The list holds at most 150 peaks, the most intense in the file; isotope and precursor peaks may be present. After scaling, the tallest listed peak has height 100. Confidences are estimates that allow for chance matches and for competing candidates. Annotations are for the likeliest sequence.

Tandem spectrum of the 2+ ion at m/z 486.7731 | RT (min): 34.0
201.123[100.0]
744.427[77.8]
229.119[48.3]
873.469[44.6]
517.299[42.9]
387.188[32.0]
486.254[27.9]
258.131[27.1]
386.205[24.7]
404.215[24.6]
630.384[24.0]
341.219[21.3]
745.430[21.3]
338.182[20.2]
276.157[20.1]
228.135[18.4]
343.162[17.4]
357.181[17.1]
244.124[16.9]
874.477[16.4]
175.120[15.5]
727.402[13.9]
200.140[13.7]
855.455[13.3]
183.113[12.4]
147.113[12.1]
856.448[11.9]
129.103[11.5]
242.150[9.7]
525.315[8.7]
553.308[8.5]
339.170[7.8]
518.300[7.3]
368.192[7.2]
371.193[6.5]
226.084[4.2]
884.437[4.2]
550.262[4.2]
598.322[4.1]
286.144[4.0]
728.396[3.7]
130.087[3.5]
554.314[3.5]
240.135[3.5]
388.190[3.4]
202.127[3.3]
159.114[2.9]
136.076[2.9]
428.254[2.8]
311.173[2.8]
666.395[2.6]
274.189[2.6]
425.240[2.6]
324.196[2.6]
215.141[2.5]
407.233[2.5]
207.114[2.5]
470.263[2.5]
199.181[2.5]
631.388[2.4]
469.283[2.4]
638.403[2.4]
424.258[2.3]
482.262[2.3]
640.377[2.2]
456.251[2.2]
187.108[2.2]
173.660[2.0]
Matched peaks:
147.113	y(1) +K
276.157	y(2) +E
404.215	y(3) +Q
517.299	y(4) +L
630.384	y(5) +L
744.427	y(6) +N
873.469	y(7) +E
229.119	b(2) +VE
343.162	b(3) +N
456.251	b(4) +L
129.103	y(1)-H2O
130.087	y(1)-NH3
386.205	y(3)-H2O
387.188	y(3)-NH3
727.402	y(6)-NH3
855.455	y(7)-H2O
201.123	a(2)
428.254	a(4)
200.140	internal NL-CO
228.135	internal NL
242.150	internal LQ
341.219	internal NLL
371.193	internal LQE
470.263	internal ENLL
202.127	a(2) 13C
388.190	y(3)-NH3 13C
518.300	y(4) 13C
631.388	y(5) 13C
745.430	y(6) 13C
874.477	y(7) 13C
Likeliest peptide: VENLLQEK
Reliability: 0.99
PTMs: none
Bond coverage: 7 of 7
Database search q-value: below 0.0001
Source protein: dITP/XTP pyrophosphatase (BruAb1_0171, Q57FK2)
Position in protein: 110-117

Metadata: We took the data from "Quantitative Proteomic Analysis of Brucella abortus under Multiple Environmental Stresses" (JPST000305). Biological source: Brucella abortus. Experimental condition: strain: 104-M; material: cells. Cleavage enzyme: trypsin. The instrument in this experiment was Q Exactive.